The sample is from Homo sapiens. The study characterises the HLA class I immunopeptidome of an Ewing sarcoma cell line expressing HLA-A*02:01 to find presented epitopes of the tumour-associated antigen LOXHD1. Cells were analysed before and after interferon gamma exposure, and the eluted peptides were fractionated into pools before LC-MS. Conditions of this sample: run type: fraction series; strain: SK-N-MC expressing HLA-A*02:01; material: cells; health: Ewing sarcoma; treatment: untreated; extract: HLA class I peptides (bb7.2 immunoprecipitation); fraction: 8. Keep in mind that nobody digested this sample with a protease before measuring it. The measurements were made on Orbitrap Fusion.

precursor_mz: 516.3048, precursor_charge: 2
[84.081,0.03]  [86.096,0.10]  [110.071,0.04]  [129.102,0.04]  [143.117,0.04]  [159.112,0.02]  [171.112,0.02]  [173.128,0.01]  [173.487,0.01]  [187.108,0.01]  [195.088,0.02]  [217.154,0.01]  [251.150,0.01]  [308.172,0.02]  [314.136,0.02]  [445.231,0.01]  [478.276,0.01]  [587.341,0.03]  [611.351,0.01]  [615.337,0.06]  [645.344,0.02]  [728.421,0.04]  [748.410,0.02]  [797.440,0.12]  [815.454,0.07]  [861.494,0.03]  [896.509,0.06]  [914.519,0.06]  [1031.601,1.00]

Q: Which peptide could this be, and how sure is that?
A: AVLHGHISVV - 99%

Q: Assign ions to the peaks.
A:
ion	m/z
immonium L/I	86.096
immonium H	110.071
a2	143.117
b2	171.112
y2	217.154
b6++	308.172
int(LHGH)	445.231
b5	478.276
a6	587.341
y6	611.351
b6	615.337
b7	728.421
y7	748.410
b8-H2O	797.440
b8	815.454
y8	861.494
b9-H2O	896.509
b9	914.519
p	1031.601

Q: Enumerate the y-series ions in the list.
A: y2, y6, y7 and y8.

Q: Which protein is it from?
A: Ankyrin repeat and BTB/POZ domain-containing protein 2 (ABTB2, Q8N961), residues 575 to 584.

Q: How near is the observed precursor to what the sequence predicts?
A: Calculated m/z 516.3035 implies an error of +2.6 ppm.

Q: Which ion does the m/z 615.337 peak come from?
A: The peak at m/z 615.337 is assigned to b6, which represents the first 6 residues (AVLHGH), charge 1+.